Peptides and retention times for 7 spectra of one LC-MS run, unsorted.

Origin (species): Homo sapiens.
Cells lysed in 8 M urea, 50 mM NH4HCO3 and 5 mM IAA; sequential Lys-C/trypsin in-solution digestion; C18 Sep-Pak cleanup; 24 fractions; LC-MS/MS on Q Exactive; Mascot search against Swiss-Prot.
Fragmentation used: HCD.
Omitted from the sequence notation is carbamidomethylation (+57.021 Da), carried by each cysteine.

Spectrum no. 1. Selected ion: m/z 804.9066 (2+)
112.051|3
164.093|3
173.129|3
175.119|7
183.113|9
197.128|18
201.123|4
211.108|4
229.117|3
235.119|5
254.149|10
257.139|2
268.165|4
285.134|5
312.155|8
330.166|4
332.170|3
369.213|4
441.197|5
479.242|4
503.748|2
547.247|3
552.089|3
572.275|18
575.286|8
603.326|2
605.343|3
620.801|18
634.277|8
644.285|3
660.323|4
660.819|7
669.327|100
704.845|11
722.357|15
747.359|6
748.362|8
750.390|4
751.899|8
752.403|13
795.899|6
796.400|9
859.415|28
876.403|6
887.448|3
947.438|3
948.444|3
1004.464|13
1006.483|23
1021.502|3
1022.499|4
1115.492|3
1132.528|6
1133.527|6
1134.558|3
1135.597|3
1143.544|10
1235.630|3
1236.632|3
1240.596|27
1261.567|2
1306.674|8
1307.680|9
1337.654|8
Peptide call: LSAPPHFHFGQTNR
Match confidence: very strong
Marked peaks: y11++ = 669.33, y7 = 859.42, y10 = 1240.60, y8 = 1006.48, y10++ = 620.80, y9++ = 572.28, y6 = 722.36, y12++ = 704.85, y9 = 1143.54, b3-H2O = 254.15, b2-H2O = 183.11, precursor-H2O++ iso1 = 796.40, y11 = 1337.65, y5 = 575.29, y13++ = 748.36, y1 = 175.12, y11-H2O++ iso1 = 660.82, precursor-H2O++ = 795.90, internal PH = 235.12, internal HF = 285.13, y11-H2O++ = 660.32, b2 = 201.12, b7 = 750.39, b4 = 369.21, internal PPHF = 479.24, a2 = 173.13, b8 = 887.45, internal PPH = 332.17, b6 = 603.33, internal HF-CO = 257.14, y8++ = 503.75
Recorded at 24.0 min

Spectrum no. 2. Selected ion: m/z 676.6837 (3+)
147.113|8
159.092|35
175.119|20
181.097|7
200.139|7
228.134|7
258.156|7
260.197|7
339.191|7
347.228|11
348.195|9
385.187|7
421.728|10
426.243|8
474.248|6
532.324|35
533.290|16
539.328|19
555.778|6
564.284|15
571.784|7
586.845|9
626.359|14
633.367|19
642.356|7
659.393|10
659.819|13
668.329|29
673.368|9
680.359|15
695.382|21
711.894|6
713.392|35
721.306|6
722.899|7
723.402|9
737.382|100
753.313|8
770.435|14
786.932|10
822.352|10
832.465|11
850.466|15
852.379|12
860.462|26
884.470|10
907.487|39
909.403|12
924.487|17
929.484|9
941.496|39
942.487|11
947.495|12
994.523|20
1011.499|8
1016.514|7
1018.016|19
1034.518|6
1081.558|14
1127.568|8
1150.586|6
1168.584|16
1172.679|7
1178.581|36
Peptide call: TRPAISSFSSSGIGFGESLK
Match confidence: very strong
Marked peaks: y7 = 737.38, y9 = 907.49, b12 = 1178.58, b7 = 713.39, b8 = 860.46, b7-H2O = 695.38, y10 = 994.52, b5 = 539.33, y5 = 533.29, y12 = 1168.58, y6 = 680.36, y8 = 850.47, b6 = 626.36, y11 = 1081.56, b9 = 947.50, y8-H2O = 832.47, y3 = 347.23, b8-H2O++ = 421.73, b9-H2O = 929.48, b7-H2O++ = 348.20, y1 = 147.11, b4 = 426.24, internal GIG = 228.13, b2 = 258.16, b10-H2O = 1016.51, y2 = 260.20, b9++ = 474.25, b10 = 1034.52, a12 = 1150.59
Recorded at 34.5 min

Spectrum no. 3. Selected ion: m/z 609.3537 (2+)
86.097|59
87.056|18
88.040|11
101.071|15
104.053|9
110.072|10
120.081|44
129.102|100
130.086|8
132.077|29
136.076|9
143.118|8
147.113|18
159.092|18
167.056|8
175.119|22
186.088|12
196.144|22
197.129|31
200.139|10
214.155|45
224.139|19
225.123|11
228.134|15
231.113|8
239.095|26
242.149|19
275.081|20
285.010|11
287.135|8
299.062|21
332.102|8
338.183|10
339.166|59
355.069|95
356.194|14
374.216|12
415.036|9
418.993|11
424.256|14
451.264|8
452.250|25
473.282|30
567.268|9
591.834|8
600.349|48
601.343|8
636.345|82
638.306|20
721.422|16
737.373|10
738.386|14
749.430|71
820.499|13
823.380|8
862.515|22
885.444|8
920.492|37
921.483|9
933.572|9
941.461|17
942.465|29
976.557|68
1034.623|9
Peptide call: QLNLLYVQAR
Match confidence: very strong
Marked peaks: y5 = 636.35, y6 = 749.43, y8 = 976.56, b3-NH3 = 339.17, immonium L/I = 86.10, precursor-H2O++ = 600.35, a2 = 214.16, y4 = 473.28, b4-NH3 = 452.25, y1 = 175.12, y7 = 862.52, b2 = 242.15, b2-H2O = 224.14, immonium N = 87.06, internal LN = 228.13, a1 = 101.07, b3 = 356.19, y3 = 374.22, b2-NH3 = 225.12, internal LN-CO = 200.14, b3-H2O = 338.18, immonium Y = 136.08, b4-H2O = 451.26
Another precursor seems to contribute: NCGFVAFMNR (2+, m/z 608.27): b2 = 275.08, b3 = 332.10, y4 = 567.27, y5 = 638.31, y6 = 737.37, y8 = 941.46
Recorded at 33.5 min

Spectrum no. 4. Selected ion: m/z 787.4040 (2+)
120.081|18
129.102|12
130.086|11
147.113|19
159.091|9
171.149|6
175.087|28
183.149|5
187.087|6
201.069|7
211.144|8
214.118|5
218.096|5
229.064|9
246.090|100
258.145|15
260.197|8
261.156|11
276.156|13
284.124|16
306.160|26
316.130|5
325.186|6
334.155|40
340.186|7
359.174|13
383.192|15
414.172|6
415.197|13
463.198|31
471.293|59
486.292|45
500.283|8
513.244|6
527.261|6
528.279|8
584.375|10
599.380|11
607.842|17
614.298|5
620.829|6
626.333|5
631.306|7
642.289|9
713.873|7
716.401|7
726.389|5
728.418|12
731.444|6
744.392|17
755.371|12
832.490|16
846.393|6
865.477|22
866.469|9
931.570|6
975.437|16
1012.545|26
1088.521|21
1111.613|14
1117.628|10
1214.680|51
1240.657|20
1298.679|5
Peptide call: FWEVFHELPLEK
Match confidence: very strong
Marked peaks: y4 = 486.29, b2 = 334.16, b3 = 463.20, a2 = 306.16, y8 = 1012.55, y7 = 865.48, b8 = 1088.52, y10 = 1240.66, y1 = 147.11, immonium F = 120.08, b7 = 975.44, y2-H2O = 258.15, y9 = 1111.61, internal WEV = 415.20, y2 = 276.16, y1-H2O = 129.10, y6 = 728.42, y5 = 599.38, y1-NH3 = 130.09, immonium W = 159.09, internal LP = 211.14, y11++ = 713.87, internal ELP = 340.19, b6 = 846.39, y10++ = 620.83, internal FHEL = 527.26, internal EVFH = 513.24, internal WE = 316.13, internal LP-CO = 183.15
Recorded at 43.2 min

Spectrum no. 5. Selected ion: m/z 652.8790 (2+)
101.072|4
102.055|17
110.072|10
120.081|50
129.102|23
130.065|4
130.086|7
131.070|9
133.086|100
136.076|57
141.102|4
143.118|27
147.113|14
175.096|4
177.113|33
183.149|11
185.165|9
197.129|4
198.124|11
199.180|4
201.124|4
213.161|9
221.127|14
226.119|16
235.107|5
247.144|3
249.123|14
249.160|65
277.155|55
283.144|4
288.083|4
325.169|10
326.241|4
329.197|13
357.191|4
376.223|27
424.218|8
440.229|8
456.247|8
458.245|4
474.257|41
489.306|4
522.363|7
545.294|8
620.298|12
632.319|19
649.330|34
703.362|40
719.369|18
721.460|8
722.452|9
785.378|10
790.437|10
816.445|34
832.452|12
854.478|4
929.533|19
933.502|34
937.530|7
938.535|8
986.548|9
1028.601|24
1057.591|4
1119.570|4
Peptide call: YIVLLASAPTEK
Match confidence: very strong
Marked peaks: a2 = 249.16, immonium Y = 136.08, b2 = 277.16, y4 = 474.26, y7 = 703.36, y8 = 816.45, b3 = 376.22, y10 = 1028.60, y1-H2O = 129.10, y6 = 632.32, y9 = 929.53, immonium E = 102.06, y1 = 147.11, y5 = 545.29, y4-H2O = 456.25, y1-NH3 = 130.09, internal IVL = 326.24, b4 = 489.31
Recorded at 33.1 min

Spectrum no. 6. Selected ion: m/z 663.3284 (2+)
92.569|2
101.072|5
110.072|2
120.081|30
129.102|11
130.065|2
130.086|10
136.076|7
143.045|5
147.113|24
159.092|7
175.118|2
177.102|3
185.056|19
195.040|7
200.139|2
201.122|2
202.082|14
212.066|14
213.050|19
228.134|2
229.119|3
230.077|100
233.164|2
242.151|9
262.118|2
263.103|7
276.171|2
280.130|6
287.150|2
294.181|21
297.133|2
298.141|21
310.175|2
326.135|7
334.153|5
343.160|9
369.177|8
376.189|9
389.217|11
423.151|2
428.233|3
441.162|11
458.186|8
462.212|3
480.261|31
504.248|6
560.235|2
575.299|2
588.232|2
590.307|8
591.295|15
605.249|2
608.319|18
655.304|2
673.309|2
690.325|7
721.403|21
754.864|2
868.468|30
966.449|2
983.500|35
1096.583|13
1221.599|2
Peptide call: DNLDFIQWFK
Match confidence: very strong
Marked peaks: b2 = 230.08, y7 = 983.50, y3 = 480.26, y6 = 868.47, immonium F = 120.08, y1 = 147.11, y5 = 721.40, y2 = 294.18, b2-NH3 = 213.05, y4 = 608.32, y4-NH3 = 591.30, a2 = 202.08, b2-H2O = 212.07, y8 = 1096.58, y1-H2O = 129.10, b4-NH3 = 441.16, internal FIQ = 389.22, y1-NH3 = 130.09, b3 = 343.16, internal LDF = 376.19, internal IQ = 242.15, b4 = 458.19, y4-H2O = 590.31, immonium W = 159.09, b3-NH3 = 326.14, internal DF = 263.10, internal DFIQ = 504.25, immonium Q = 101.07, internal WF = 334.15, internal LD = 229.12, internal QWF = 462.21, y2-H2O = 276.17, internal FIQW = 575.30, internal NL = 228.13, b5-NH3 = 588.23, internal LD-CO = 201.12, internal NL-CO = 200.14
Recorded at 51.4 min

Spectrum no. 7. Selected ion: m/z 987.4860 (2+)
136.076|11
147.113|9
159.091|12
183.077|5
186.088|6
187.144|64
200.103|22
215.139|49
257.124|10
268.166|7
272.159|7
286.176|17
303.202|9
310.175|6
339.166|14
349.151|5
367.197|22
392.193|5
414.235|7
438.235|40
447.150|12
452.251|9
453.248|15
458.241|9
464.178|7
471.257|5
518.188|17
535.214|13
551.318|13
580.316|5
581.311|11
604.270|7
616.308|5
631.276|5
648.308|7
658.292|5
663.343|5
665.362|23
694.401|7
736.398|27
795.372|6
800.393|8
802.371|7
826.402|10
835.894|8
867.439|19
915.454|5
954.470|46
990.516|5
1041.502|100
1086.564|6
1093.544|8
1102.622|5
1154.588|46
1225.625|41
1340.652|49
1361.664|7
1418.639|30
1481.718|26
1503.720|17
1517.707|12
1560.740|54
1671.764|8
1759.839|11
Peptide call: TIAQGYDALSSMANIAGYK
Match confidence: very strong
Marked peaks: y10 = 1041.50, a2 = 187.14, y15 = 1560.74, b2 = 215.14, y13 = 1340.65, y9 = 954.47, y11 = 1154.59, y12 = 1225.63, y4 = 438.24, y7 = 736.40, y6 = 665.36, y3 = 367.20, internal AQ = 200.10, y8 = 867.44, y14 = 1503.72, b3 = 286.18, b5-H2O = 453.25, y5 = 551.32, immonium Y = 136.08, y17 = 1759.84, internal AQG = 257.12, y1 = 147.11, y16-H2O++ = 835.89, y16-NH3 = 1671.76, internal QGYD = 464.18, b4 = 414.24, b8-H2O = 802.37, b3-H2O = 268.17, y2 = 310.18, internal QG = 186.09, b6-H2O = 616.31, b5 = 471.26, internal QGY = 349.15, b9-H2O = 915.45
Another precursor seems to contribute: TGLWVGDCFIYTSSVNR (2+, m/z 987.97): b3 = 272.16, b4 = 458.24, y6 = 663.34, y7 = 826.40, y9 = 1086.56, y12 = 1418.64, y13 = 1517.71
Recorded at 42.8 min